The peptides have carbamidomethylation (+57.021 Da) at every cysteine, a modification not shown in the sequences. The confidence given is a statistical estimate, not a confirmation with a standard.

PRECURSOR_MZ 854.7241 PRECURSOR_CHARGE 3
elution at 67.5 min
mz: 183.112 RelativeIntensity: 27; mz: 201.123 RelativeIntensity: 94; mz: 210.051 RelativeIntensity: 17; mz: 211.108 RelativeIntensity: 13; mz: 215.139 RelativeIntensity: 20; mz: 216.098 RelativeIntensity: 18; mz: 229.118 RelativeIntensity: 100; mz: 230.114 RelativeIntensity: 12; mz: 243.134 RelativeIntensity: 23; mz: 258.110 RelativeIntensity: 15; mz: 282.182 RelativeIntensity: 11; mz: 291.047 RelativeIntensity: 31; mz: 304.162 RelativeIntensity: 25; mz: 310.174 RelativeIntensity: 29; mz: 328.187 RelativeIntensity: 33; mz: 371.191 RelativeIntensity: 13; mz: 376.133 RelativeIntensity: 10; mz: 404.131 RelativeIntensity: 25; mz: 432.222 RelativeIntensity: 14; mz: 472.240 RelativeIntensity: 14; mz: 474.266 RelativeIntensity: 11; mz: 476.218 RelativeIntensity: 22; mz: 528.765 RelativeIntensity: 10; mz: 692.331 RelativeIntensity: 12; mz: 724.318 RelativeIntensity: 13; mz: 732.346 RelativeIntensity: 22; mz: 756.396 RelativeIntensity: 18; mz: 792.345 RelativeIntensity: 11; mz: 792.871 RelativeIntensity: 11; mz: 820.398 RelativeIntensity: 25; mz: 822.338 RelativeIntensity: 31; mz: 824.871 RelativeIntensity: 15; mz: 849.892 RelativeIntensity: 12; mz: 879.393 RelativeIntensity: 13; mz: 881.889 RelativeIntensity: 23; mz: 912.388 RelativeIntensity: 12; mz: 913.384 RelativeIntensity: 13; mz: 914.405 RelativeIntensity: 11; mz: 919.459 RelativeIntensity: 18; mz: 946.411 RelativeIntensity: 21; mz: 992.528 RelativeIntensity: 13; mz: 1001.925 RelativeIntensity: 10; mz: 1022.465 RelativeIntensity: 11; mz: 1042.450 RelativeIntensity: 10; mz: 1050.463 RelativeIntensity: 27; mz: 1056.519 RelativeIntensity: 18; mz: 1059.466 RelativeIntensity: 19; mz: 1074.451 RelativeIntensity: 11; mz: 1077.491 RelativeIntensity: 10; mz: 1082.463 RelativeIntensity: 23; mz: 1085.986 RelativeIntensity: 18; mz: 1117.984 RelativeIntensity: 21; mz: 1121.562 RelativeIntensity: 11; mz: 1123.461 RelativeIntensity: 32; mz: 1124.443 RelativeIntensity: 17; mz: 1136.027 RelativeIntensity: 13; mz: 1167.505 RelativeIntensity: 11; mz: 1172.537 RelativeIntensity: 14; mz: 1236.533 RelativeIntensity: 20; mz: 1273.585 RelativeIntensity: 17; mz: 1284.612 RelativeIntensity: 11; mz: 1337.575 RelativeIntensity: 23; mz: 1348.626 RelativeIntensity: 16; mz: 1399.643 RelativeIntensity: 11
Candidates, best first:
  EVVAGSQENGQDYEHVQM(ox)LQER: 99%
Modifications: oxidation on M18 | Formula: C105H164N32O41S | Calculated monoisotopic mass: 2561.1452 Da | Explained intensity: 58% | Species: Caenorhabditis elegans | Residues whose order the peaks leave open: E1-V2, G5-Q7, G10-Q11, Y13-E14, M18-L19, E21-R22
Labelled peaks: 201.12 -> a2 | 211.11 -> b2-H2O | 216.10 -> internal SQ | 229.12 -> b2 | 304.16 -> y2 | 310.17 -> b3-H2O | 328.19 -> b3 | 432.22 -> y3 | 528.77 -> y8++ | 692.33 -> y5 | 732.35 -> y11++ | 756.40 -> y6-CH4SO | 792.87 -> y13-CH4SO++ | 820.40 -> y6 | 822.34 -> b15++ | 824.87 -> y13++ | 849.89 -> y14-CH4SO++ | 881.89 -> y14++ | 914.41 -> b9 | 919.46 -> y7 | 946.41 -> y15++ | 992.53 -> y8-CH4SO | 1001.93 -> y16-NH3++ | 1050.46 -> y18-CH4SO++ | 1056.52 -> y8 | 1082.46 -> y18++ | 1085.99 -> y19-CH4SO++ | 1117.98 -> y19++ | 1121.56 -> y9-CH4SO | 1167.51 -> y20++ | 1348.63 -> y10
Further peaks fit a co-eluting peptide: LEQTLDEM(ox)EEAVER, charge 2, m/z 854.39; its peaks: 243.13 -> b2 | 371.19 -> b3 | 472.24 -> b4 | 474.27 -> y4 | 1236.53 -> y10 | 1337.58 -> y11

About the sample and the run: Species listed for the study: Caenorhabditis elegans and Homo sapiens. Proteins were proteolysed with trypsin. These are HCD spectra acquired on Q Exactive HF.